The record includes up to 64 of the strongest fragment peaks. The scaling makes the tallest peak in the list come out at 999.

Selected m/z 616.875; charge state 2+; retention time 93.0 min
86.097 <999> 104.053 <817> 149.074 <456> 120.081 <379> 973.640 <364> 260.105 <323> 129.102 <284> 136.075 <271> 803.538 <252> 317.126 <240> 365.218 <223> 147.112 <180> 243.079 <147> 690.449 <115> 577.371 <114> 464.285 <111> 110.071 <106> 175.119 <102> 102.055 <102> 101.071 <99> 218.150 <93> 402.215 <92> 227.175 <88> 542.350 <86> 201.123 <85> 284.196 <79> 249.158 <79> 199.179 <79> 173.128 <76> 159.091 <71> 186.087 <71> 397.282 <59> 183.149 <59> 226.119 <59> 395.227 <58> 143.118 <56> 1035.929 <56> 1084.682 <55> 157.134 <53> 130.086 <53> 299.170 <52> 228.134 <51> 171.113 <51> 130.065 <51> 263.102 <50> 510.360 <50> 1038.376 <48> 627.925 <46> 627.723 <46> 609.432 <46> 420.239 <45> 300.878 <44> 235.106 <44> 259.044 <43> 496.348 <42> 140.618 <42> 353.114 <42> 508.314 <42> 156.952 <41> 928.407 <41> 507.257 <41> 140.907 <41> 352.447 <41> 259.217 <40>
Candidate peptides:
#1 MQGILLLVFAK | 0.99
Mods: none; Formula: C59H101N13O13S; Calculated monoisotopic mass: 1231.7363 Da; Backbone bonds with an ion: 9 of 10; From protein: Inositol polyphosphate 5-phosphatase K (INPP5K, Q9BT40); Taxon: Homo sapiens; Observed mass: 1231.735 Da; Residues whose order the peaks leave open: M1-Q2
Fragment assignments:
- y1 +K, 147.112
- y2 +A, 218.150
- y3 +F, 365.218
- y4 +V, 464.285
- y5 +L, 577.371
- y6 +L, 690.449
- y7 +L, 803.538
- y9 +GI, 973.640
- b2 +MQ, 260.105
- b3 +G, 317.126
- y1-18, 129.102
- y1-17, 130.086
- y2-17, 201.123
- y10-17, 1084.682
- b2-17, 243.079
- internal GI-28, 143.118
- internal GI, 171.113
- internal QG, 186.087
- internal IL-28, 199.179
- internal IL, 227.175
- internal GIL, 284.196
- internal QGI, 299.170
- internal GILL, 397.282
- imm L/I, 86.097
- imm Q, 101.071
- imm M, 104.053
- imm F, 120.081

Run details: Biological source: Homo sapiens. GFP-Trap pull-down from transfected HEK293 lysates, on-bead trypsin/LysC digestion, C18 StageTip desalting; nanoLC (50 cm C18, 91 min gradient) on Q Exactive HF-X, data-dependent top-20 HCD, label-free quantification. Experimental condition: strain: HEK293; material: cell lysate; extract: GFP-Trap affinity pull-down. Protease used: trypsin. The instrument in this experiment was Q Exactive HF-X; ions were fragmented by HCD.